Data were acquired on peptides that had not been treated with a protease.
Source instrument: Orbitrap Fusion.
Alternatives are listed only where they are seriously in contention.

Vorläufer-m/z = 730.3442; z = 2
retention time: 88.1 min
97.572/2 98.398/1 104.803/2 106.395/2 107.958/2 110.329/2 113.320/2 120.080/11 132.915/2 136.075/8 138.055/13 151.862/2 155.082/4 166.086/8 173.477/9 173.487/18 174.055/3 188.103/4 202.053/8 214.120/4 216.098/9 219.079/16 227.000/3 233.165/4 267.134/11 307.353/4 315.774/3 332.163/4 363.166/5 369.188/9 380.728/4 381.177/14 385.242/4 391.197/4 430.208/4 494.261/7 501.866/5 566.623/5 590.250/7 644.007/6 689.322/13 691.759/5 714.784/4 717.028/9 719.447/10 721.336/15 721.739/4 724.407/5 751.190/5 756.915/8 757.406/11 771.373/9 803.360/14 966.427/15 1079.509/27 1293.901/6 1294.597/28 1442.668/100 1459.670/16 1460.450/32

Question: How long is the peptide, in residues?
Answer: 12 residues long.

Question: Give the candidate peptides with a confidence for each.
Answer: AM[+15.9949]LEEVNYINTF (prob. 99%)

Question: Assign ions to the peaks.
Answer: 166.09 y1+, 267.13 y2+, 381.18 y3+, 494.26 y4+, 771.37 y6+, 219.08 b2+, 332.16 b3+, 590.25 b5+, 689.32 b6+, 803.36 b7+, 966.43 b8+, 1079.51 b9+, 1294.60 b11+, 363.17 y3-H2O+, 155.08 b2-CH4SO+, 721.34 precursor-H2O++, 1459.67 precursor+, 391.20 internal NYI, 120.08 imm. F, 136.08 imm. Y

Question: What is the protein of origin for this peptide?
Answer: G1/S-specific cyclin-E2 (CCNE2, O96020), residues 365 to 376.

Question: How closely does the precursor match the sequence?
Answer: The error is +2.6 ppm relative to the theoretical m/z of 730.3423.

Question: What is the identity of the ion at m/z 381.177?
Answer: mz=381.177; ion=y3+; description=the last 3 residues (NTF), charge 1+

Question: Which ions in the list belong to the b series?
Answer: b2, b3, b5, b6, b7, b8, b9 and b11.